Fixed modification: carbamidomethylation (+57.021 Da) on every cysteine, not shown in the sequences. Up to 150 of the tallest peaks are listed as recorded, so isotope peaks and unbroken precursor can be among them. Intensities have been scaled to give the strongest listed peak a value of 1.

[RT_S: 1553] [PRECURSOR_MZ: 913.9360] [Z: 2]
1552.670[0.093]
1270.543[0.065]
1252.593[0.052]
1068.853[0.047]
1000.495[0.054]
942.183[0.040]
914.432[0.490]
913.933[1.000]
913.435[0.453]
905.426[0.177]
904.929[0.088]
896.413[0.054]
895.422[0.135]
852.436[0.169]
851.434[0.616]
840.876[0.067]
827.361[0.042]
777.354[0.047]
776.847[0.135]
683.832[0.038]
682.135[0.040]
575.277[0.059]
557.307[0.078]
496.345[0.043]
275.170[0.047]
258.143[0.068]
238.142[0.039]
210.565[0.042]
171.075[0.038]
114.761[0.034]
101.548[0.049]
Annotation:
  258.143 y2-NH3
  275.170 y2
  557.307 b5
  575.277 y5
  683.832 b12 2+
  776.847 b14 2+
  777.354 b14 2+ 13C
  827.361 y7
  840.876 b15 2+
  904.929 prec-H2O 2+
  905.426 prec-NH3 2+
  913.933 prec 2+
  914.432 prec 2+ 13C
  1000.495 b9
  1252.593 b11
  1270.543 y11
  1552.670 b14
Assignment: RATIDSNLEHDNADQK
ID confidence: probable
Mods: none; Elemental formula: C73H119N25O30; Calculated monoisotopic mass: 1825.8555 Da; Error: +1.1 ppm; Backbone bonds with an ion: 6 of 15; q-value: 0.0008; Precursor neutral mass: 1825.857 Da

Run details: Sample source (organism): Marchantia polymorpha. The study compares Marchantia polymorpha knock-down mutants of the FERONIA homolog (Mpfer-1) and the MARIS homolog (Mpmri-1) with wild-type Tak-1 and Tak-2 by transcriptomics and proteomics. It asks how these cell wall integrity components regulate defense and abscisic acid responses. Conditions of this sample: run type: fraction series; material: thallus with rhizoids; pooled conditions: Tak-1, Tak-2, Mpfer-1, Mpmri-1; extract: strong cation exchange fractionation; fraction: SCX fraction 7. For digestion, trypsin was used. Instrument: Q Exactive Plus, HCD.